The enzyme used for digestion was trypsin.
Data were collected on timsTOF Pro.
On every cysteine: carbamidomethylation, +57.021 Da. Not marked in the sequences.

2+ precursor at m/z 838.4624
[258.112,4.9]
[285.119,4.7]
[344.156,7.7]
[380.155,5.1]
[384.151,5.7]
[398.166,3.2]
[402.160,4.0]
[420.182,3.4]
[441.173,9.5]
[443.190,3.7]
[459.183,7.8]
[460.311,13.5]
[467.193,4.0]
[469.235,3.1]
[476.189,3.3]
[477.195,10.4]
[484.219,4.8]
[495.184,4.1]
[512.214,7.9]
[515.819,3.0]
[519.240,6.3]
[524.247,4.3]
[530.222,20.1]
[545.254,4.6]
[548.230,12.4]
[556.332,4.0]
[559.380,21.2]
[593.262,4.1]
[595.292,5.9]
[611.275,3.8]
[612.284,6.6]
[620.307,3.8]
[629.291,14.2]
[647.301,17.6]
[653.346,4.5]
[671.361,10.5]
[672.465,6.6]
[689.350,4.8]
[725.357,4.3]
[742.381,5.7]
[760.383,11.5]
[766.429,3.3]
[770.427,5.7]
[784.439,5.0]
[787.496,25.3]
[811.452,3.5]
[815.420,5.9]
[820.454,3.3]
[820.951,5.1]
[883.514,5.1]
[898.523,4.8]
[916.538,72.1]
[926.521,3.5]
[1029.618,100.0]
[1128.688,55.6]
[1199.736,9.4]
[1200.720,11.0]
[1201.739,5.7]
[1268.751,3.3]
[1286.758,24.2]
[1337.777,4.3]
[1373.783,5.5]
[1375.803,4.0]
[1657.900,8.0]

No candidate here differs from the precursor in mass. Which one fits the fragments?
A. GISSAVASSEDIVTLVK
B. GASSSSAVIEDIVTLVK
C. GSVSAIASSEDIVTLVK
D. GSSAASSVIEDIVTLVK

GASSSSAVIEDIVTLVK, option B.

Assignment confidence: near certain
Peak annotations: 1029.618 y9, 916.538 y8, 1128.688 y10, 787.496 y7, 1286.758 y12, 559.380 y5, 530.222 b7-H2O, 647.301 b8, 629.291 b8-H2O, 460.311 y4, 548.230 b7, 760.383 b9, 477.195 b6, 1199.736 y11, 459.183 b6-H2O, 672.465 y6, 742.381 b9-H2O, 1373.783 y13, 898.523 y8-H2O, 285.119 b4-H2O, 556.332 y10-NH3²⁺, 1268.751 y12-H2O